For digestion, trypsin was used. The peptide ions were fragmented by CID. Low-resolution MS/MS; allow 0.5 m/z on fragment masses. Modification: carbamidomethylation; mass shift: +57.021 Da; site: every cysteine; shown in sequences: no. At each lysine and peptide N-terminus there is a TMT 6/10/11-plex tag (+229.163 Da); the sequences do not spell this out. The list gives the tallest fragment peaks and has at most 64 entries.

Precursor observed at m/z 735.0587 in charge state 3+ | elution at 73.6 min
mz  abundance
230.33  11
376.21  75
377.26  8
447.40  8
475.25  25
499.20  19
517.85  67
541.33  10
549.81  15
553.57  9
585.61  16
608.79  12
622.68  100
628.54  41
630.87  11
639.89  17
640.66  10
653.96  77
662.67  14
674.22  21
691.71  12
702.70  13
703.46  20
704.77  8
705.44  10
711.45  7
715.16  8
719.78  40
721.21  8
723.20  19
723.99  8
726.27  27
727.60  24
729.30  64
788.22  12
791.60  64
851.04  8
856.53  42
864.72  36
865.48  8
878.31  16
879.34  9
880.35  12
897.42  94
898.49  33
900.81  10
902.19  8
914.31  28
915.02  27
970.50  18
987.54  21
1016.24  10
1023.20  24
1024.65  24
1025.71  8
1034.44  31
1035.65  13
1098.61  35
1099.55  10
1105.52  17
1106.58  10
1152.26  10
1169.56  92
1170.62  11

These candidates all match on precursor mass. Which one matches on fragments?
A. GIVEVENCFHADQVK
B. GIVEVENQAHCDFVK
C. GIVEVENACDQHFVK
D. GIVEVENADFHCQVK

Option B.

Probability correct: 0.99
Assigned peaks: 376.21 (y1), 377.26 (y1 13C), 475.25 (y2), 499.20 (b3), 517.85 (y6²⁺), 549.81 (b8²⁺), 553.57 (y7²⁺), 585.61 (b9²⁺), 622.68 (y3), 628.54 (b4), 639.89 (y14³⁺), 653.96 (b10²⁺), 674.22 (y9²⁺), 727.60 (b5), 729.30 (p-H2O³⁺), 791.60 (b12²⁺), 856.53 (b6), 864.72 (b13²⁺), 880.35 (y5-NH3), 897.42 (y5), 898.49 (y5 13C), 914.31 (b14²⁺), 970.50 (b7), 1034.44 (y6), 1098.61 (b8), 1099.55 (b8 13C), 1105.52 (y7), 1106.58 (y7 13C), 1169.56 (b9), 1170.62 (b9 13C)